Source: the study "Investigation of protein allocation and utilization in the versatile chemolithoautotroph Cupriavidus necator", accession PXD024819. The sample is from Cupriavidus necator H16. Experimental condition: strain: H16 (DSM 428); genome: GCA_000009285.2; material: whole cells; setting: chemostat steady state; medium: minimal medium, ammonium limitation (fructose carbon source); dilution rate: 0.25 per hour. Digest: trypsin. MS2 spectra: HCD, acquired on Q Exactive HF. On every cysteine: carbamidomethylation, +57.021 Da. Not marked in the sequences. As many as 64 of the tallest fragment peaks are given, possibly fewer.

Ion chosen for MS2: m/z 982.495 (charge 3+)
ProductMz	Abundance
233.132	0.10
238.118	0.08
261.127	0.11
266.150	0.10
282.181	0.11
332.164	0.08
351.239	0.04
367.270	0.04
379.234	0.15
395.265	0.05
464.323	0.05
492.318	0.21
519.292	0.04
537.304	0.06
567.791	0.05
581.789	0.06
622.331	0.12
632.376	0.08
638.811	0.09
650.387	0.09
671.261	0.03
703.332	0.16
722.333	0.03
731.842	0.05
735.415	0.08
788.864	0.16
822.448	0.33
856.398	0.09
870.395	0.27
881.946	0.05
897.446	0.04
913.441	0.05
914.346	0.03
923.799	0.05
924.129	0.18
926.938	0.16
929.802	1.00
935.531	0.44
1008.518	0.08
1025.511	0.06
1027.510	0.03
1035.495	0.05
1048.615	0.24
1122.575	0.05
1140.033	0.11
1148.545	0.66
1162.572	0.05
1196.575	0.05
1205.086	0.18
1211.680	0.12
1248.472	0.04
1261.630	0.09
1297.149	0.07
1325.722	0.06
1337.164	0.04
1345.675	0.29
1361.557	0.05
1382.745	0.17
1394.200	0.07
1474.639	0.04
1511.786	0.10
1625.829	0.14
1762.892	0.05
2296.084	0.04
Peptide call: GTPPALLPECFHNEGNYIISLSNFVR (prob. 99%)
Modifications: only the fixed ones | Chemical formula: C133H201N35O39S | Calculated monoisotopic mass: 2944.4542 Da | Explained intensity: 72% | Bonds covered: 18 of 25 | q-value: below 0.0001
Fragment ions: y_5+ 622.331; y_6+ 735.415; y_7+ 822.448; y_8+ 935.531; y_9+ 1048.615; y_10+ 1211.680; y_11+ 1325.722; y_12+ 1382.745; y_13+ 1511.786; y_14+ 1625.829; y_15+ 1762.892; y_15++ 881.946; y_17++ 1035.495; y_19+ 2296.084; y_19++ 1148.545; y_20++ 1205.086; y_21++ 1261.630; y_22++ 1297.149; y_23++ 1345.675; y_23+++ 897.446; y_24++ 1394.200; y_24+++ 929.802; b_6+ 537.304; b_7+ 650.387; b_21++ 1162.572; y_19-NH3++ 1140.033; y_20-NH3++ 1196.575; y_23-NH3++ 1337.164; b_3-H2O+ 238.118; b_6-H2O+ 519.292; b_7-H2O+ 632.376; internal PPA 266.150; internal PAL 282.181; internal PPAL 379.234; internal PALL 395.265; internal PPALL 492.318; internal PECFH 671.261